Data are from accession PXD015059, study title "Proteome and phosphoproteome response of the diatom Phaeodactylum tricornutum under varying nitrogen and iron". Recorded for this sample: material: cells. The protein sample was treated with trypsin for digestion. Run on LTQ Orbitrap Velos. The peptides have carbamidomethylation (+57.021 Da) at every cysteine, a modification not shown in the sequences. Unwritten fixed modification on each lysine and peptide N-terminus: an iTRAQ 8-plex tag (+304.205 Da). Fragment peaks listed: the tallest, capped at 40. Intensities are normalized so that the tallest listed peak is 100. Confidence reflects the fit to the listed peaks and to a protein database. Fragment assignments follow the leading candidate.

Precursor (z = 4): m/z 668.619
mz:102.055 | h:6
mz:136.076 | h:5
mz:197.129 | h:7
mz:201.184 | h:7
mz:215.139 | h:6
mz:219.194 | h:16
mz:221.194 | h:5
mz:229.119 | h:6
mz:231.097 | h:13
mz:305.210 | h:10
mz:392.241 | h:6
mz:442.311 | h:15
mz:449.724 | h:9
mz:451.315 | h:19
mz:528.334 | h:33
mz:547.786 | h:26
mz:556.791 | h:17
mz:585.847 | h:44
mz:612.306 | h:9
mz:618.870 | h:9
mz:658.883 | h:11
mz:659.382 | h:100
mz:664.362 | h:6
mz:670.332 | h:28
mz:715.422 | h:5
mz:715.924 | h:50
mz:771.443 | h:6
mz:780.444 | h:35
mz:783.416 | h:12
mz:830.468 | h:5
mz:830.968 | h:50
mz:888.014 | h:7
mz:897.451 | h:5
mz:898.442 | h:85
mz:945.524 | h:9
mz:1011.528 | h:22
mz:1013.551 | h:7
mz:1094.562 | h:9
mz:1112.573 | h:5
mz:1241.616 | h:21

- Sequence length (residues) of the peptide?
  The peptide has 15 residues.

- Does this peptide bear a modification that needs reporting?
  Yes. On the peptide: deamidation on N13.

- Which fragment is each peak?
  451.315 is y(1) | 442.311 is y(2) 2+ | 528.334 is y(4) 2+ | 585.847 is y(5) 2+ | 659.382 is y(6) 2+ | 715.924 is y(7) 2+ | 780.444 is y(8) 2+ | 830.968 is y(9) 2+ | 392.241 is b(1) | 670.332 is b(3) | 783.416 is b(4) | 898.442 is b(5) | 1011.528 is b(6) | 1112.573 is b(7) | 1241.616 is b(8) | 771.443 is y(8)-H2O 2+ | 1094.562 is b(7)-H2O | 664.362 is parent-NH3 4+ | 197.129 is IT-H2O internal | 215.139 is IT internal | 229.119 is DL internal | 231.097 is TE internal | 102.055 is immonium E | 136.076 is immonium Y | 305.210 is intact tag

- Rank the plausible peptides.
  SYDLDITEIFDGN[Deamidated]KK
Estimated probability: 95%